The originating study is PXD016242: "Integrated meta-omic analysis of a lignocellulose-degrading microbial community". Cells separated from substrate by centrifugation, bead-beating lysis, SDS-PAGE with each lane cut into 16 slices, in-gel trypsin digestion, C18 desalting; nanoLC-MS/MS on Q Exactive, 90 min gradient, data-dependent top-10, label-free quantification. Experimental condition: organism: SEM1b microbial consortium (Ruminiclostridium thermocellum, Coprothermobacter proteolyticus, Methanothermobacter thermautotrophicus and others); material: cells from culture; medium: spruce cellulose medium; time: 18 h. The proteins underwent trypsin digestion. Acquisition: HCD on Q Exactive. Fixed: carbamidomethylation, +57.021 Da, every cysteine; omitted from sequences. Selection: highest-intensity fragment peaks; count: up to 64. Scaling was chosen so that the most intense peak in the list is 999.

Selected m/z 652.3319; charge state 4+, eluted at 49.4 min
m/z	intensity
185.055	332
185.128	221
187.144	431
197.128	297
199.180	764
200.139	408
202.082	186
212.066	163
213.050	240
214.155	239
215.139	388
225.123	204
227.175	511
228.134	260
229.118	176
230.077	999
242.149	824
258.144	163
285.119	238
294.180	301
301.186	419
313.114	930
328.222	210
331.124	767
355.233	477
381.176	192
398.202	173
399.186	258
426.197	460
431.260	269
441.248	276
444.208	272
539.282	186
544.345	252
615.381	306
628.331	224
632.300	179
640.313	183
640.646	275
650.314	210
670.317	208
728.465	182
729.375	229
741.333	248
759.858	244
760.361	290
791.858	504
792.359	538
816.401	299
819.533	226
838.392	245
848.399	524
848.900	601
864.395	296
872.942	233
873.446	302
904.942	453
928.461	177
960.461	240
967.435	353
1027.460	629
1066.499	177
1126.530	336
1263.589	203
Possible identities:
  DNTLLLQILTM[+15.9949]AHVYGHNDFFK 99%
Calculated mass: 2605.2999 Da
Protein match: SpoVR family protein (Cthe_1203, A3DEQ6)
Protein positions: 94-115
Organism: Acetivibrio thermocellus
Observed mass: 2605.298 Da
Assigned peaks: {"a2": 202.082, "b2-H2O": 212.066, "b2-NH3": 213.050, "b2": 230.077, "y2": 294.180, "b3-H2O": 313.114, "internal-TLL": 328.222, "b3": 331.124, "internal-LLQ": 355.233, "b4-H2O": 426.197, "y3": 441.248, "b4": 444.208, "b5-H2O": 539.282, "y10 2+": 632.300, "y5": 670.317, "y12 2+": 741.333, "y13-CH4SO 2+": 759.858, "y13-CH4SO 2+ iso1": 760.361, "y13 2+": 791.858, "y13 2+ iso1": 792.359, "y14-CH4SO 2+": 816.401, "y14 2+": 848.399, "y14 2+ iso1": 848.900, "y7": 864.395, "y15-CH4SO 2+": 872.942, "y15-CH4SO 2+ iso1": 873.446, "y15 2+": 904.942, "y16-NH3 2+": 960.461, "y8": 1027.460, "y9": 1126.530, "y10": 1263.589}
Likely interfering peptide: NIDTAIMMVEDLNDYAK (3+, m/z 652.64): b2 228.134, b6 628.331, y7 838.392, y8 967.435, y9 1066.499